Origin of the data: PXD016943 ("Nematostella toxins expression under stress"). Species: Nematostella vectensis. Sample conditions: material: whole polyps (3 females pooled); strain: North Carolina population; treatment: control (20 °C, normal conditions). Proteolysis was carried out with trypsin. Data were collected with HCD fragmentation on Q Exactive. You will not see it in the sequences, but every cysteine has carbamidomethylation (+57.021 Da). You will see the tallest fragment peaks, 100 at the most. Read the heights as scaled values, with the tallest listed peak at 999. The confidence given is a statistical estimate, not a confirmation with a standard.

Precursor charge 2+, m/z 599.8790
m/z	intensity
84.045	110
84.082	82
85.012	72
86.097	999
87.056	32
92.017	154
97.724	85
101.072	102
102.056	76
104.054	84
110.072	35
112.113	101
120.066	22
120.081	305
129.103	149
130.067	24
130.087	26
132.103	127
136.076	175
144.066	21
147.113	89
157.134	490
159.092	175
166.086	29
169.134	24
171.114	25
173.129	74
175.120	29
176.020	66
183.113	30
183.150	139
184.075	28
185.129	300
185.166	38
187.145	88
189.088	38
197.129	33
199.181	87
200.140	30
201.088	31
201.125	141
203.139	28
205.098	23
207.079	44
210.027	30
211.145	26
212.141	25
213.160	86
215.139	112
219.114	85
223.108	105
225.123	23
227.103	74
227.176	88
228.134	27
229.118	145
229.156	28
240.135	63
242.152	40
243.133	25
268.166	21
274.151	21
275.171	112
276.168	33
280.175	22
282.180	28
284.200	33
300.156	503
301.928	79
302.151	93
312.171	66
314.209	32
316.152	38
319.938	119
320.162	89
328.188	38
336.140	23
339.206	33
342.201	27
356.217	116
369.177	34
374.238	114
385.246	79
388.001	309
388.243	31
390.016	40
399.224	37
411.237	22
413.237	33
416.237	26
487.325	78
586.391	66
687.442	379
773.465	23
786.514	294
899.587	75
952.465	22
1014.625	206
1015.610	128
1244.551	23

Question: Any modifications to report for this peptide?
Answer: Nope.

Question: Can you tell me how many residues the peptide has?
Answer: It contains 12 residues.

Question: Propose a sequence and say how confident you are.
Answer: ALDLVTVIVGAK
Confidence in the match: 0.99
Runners-up: n/a

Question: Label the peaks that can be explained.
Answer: Imm-K-NH3 84.082; Imm-L/I 86.097; y1-H2O 129.103; y1-NH3 130.087; y1 147.113; a2 157.134; b2 185.129; internal LV-CO 185.166; y2-H2O 200.140; y2-NH3 201.125; internal LV 213.160; internal VGA 228.134; internal LD 229.118; y3 275.171; b3 300.156; internal LVT 314.209; internal DLV 328.188; internal LDL 342.201; y4 374.238; y8-NH3 2+ 385.246; b4 413.237; y5 487.325; y6 586.391; y7 687.442; y8 786.514; y9 899.587; y10 1014.625

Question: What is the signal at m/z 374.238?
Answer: The ion y4 accounts for m/z 374.238: the last 4 residues (VGAK), charge 1+.

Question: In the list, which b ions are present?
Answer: b2, b3 and b4.

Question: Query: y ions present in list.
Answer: y1, y3, y4, y5, y6, y7, y8, y9 and y10.